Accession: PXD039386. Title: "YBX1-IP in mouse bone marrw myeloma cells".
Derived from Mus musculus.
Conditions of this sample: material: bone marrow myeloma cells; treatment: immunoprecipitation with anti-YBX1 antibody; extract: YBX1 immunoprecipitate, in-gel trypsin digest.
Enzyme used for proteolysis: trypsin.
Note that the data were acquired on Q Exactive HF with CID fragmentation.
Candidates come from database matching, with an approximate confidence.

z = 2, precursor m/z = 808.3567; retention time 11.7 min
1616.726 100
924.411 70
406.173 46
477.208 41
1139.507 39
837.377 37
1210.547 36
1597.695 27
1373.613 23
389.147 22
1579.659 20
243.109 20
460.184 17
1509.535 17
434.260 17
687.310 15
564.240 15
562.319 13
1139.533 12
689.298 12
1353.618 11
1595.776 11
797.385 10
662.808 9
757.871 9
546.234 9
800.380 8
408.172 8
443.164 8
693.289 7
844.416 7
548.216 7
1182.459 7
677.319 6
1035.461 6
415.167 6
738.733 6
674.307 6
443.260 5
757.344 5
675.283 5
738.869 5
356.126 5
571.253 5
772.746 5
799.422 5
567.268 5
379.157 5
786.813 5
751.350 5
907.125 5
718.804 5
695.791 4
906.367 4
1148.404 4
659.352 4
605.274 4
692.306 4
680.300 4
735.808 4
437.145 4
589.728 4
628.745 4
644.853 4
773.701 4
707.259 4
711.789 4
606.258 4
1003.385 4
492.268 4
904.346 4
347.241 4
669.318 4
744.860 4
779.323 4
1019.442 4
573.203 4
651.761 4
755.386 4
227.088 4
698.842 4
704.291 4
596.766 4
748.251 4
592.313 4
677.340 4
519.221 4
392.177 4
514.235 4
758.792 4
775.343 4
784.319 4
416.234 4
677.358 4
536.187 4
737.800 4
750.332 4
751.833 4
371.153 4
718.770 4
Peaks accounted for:
434.260,y4
562.319,y6 +GA
677.340,y7 +D
837.377,y8 +C(cam)
924.411,y9 +S
1139.507,y11 +SQ
1210.547,y12 +A
1373.613,y13 +Y
687.310,y13^2+
243.109,b2 +NQ
406.173,b3 +Y
477.208,b4 +A
564.240,b5 +S
692.306,b6 +Q
779.323,b7 +S
1182.459,b11
1035.461,y10-NH3
596.766,y12-H2O^2+
389.147,b3-NH3
460.184,b4-NH3
546.234,b5-H2O
675.283,b6-NH3
Possible sequences:
- NQYASQSC(cam)DGASLSK, 99%
Mods: carbamidomethylation on C8
Precursor error: +2.8 ppm
Matched intensity: 45%
Protein match: Trichohyalin (Tchh, A0A0B4J1F9)
Protein's organism: Mus musculus
Measured neutral mass: 1614.699 Da
Stretches of unproven order: N1-Q2, G10-A11, S12-K15